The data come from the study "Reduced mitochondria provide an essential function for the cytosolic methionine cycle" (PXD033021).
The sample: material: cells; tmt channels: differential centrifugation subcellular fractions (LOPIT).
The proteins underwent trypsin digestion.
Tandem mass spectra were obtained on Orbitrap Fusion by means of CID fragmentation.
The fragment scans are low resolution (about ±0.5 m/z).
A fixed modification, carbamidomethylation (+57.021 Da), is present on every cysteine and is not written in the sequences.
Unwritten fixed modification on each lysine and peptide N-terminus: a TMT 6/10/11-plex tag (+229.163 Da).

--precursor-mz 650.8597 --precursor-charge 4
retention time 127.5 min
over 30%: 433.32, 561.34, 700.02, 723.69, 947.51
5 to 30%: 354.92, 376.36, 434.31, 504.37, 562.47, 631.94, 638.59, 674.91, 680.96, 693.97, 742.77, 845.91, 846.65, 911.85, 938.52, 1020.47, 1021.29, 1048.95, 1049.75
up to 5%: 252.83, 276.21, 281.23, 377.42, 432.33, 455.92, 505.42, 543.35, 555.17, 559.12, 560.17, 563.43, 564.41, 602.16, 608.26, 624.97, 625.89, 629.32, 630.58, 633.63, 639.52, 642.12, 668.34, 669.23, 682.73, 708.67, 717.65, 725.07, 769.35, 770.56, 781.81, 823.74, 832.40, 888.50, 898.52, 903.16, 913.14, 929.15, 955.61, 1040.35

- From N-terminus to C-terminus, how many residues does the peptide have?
  It has 21 residues.

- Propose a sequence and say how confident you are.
  VLLIDDGPTLTHGEMAFGAGK, probability 99%

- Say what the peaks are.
  252.83: y3(2+), 281.23: y4(2+), 354.92: y5(2+), 376.36: y1, 377.42: y1 iso1, 433.32: y2, 434.31: y2 iso1, 504.37: y3, 505.42: y3 iso1, 561.34: y4, 562.47: y4 iso1, 624.97: b10-H2O(2+), 845.91: b14(2+), 911.85: b15(2+), 1020.47: b17(2+), 1048.95: b18(2+)

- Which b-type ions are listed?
  b14, b15, b17 and b18.